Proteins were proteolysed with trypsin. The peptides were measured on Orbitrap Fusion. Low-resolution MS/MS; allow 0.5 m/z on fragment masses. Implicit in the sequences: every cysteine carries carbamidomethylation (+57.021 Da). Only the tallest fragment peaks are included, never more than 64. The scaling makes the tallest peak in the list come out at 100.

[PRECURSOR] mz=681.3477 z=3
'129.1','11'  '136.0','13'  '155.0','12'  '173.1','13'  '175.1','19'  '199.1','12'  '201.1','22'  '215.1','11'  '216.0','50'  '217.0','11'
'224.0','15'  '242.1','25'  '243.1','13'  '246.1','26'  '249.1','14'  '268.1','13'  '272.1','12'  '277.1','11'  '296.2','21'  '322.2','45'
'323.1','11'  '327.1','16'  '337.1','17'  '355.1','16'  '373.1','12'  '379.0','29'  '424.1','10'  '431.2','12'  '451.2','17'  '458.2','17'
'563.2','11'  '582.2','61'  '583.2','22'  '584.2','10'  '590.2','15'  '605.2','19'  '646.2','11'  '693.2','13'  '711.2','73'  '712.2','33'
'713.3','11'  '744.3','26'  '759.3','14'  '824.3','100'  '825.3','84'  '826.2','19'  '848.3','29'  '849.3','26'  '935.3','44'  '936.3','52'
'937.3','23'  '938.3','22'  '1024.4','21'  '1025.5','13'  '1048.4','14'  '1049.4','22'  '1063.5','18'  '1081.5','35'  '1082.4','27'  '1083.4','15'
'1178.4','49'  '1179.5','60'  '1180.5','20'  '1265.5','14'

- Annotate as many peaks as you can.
  y(1) = 175.1, y(2) = 322.2, y(3) = 451.2, y(4) = 582.2, y(5) = 711.2, y(6) = 824.3, y(8) = 1024.4, y(9) = 1081.5, y(10) = 1178.4, y(10)++ = 590.2, y(11) = 1265.5, b(2) = 216.0, b(3) = 379.0, b(5) = 563.2, y(5)-H2O = 693.2, y(9)-H2O = 1063.5, b(6)-H2O = 646.2, b(7)-H2O = 759.3, imm Y = 136.0, y(4) isotope = 583.2, y(5) isotope = 712.2, y(8) isotope = 1025.5, y(9) isotope = 1082.4

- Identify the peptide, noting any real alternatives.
  SQYIATLSPGSILEMEFR
Certainty: 99%
Alternative assignments: nothing close

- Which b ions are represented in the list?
  b2, b3 and b5.

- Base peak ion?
  The peak at m/z 824.3 belongs to y(6), i.e. the last 6 residues (LEMEFR), charge 1+.